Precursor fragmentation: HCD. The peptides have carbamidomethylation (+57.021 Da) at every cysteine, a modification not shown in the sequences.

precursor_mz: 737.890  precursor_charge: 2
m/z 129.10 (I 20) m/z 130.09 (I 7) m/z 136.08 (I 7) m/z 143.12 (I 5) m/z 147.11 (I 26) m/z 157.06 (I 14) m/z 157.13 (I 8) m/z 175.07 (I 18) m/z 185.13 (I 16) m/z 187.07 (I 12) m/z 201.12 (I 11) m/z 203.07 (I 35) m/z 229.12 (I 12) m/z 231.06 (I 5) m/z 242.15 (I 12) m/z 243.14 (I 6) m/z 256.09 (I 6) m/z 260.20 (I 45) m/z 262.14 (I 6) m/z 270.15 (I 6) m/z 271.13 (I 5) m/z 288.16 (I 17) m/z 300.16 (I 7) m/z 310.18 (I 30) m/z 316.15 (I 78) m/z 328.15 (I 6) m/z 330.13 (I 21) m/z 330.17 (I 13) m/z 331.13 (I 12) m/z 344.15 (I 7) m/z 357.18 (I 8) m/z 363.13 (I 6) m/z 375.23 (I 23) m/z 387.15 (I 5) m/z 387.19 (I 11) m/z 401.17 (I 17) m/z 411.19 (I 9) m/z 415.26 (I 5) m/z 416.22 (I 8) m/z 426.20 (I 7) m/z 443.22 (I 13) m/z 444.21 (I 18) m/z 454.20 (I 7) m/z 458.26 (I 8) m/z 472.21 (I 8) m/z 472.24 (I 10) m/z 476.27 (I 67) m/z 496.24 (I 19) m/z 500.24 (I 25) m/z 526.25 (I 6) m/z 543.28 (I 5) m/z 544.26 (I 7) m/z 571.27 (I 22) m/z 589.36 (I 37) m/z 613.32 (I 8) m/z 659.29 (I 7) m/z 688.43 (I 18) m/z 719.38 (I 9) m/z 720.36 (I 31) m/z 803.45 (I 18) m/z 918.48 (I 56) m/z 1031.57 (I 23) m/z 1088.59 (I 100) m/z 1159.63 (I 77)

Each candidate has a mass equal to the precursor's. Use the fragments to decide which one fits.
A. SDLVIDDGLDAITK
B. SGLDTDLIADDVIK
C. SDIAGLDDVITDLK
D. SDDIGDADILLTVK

C; SDIAGLDDVITDLK. b and y ions matched in the spectrum: 4 for A, 2 for B, 15 for C and 2 for D.

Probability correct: 99%
Matched peaks: 129.10 = y1-H2O; 130.09 = y1-NH3; 147.11 = y1; 157.13 = internal IA-CO; 175.07 = a2; 185.13 = internal IA; 201.12 = internal DI-CO; 203.07 = b2; 229.12 = internal DI; 231.06 = internal DD; 242.15 = internal IAG; 260.20 = y2; 288.16 = a3; 300.16 = internal DIA; 316.15 = b3; 330.13 = internal DDV; 330.17 = internal ITD; 344.15 = internal LDD; 357.18 = internal DIAG; 375.23 = y3; 387.19 = b4; 401.17 = internal GLDD; 416.22 = a5; 426.20 = b5-H2O; 443.22 = internal LDDV; 444.21 = b5; 458.26 = y4-H2O; 476.27 = y4; 589.36 = y5; 688.43 = y6; 803.45 = y7; 918.48 = y8; 1031.57 = y9; 1088.59 = y10; 1159.63 = y11